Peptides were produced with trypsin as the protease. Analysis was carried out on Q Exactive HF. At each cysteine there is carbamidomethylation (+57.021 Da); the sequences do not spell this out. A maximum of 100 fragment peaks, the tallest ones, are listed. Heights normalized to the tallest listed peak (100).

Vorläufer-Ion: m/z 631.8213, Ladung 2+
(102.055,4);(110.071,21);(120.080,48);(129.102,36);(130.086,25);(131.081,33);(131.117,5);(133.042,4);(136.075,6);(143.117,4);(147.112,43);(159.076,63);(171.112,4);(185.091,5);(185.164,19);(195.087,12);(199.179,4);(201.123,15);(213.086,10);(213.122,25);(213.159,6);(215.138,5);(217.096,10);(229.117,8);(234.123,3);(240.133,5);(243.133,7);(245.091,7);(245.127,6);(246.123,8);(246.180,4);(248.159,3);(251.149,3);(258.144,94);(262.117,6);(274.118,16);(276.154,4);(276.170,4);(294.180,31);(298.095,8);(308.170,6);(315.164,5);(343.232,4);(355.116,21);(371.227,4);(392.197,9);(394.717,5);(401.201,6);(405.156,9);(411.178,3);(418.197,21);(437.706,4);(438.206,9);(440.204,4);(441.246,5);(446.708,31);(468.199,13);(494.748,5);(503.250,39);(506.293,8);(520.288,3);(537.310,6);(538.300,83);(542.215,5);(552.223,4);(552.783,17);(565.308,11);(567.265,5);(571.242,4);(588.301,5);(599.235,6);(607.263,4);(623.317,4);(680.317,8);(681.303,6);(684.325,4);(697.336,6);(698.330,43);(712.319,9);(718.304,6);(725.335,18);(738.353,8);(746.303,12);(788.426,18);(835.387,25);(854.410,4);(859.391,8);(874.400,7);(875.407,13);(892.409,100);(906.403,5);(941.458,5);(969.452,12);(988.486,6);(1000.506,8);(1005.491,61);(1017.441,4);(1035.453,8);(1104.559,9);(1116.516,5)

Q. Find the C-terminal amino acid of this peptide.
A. K = lysine.

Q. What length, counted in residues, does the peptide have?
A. 11 amino acid residues.

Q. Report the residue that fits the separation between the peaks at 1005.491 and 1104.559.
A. That is a gap of 99.068, so it matches valine (V) (residue mass 99.068).

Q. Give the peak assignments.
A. y1 147.112, y2 294.180, y3 441.246, y4 538.300, y5 698.330, y6 835.387, y6^2+ 418.197, y7 892.409, y7^2+ 446.708, y8 1005.491, y8^2+ 503.250, y9 1104.559, y9^2+ 552.783, y10^2+ 588.301, b2 159.076, b3 258.144, b4 371.227, b6 565.308, b7 725.335, b9 969.452, b10 1116.516, y1-H2O 129.102, y1-NH3 130.086, y2-H2O 276.170, y4-H2O 520.288, y5-NH3 681.303, b3-H2O 240.133, a2 131.081, a4 343.232, a6 537.310, a9 941.458, internal-AV-CO 143.117, internal-AV 171.112, internal-VI-CO 185.164, internal-GH 195.087, internal-VI 213.159, internal-PF 245.127, internal-HC 298.095, internal-IGH 308.170, internal-GHC 355.116, internal-PFF 392.197, internal-CPF 405.156, internal-IGHC 468.199, internal-HCPF 542.215, internal-CPFF 552.223, imm. H 110.071, imm. F 120.080, imm. C(cam) 133.042

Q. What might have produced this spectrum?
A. SAVIGHCPFFK
Certainty: 99%
Not ruled out: n/a

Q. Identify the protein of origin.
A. Uncharacterized protein LOC116290938 (LOC116290938, A0A6P8HMQ5, Actinia tenebrosa), residues 427 to 437 (other genes whose proteins hold it: 1).

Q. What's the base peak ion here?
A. You are looking at y7 at m/z 892.409, which corresponds to the last 7 residues (GHCPFFK), charge 1+.

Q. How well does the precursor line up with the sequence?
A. m/z calculated: 631.8212. Resulting error: +0.2 ppm.

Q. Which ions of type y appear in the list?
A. y1, y2, y3, y4, y5, y6, y7, y8, y9 and y10.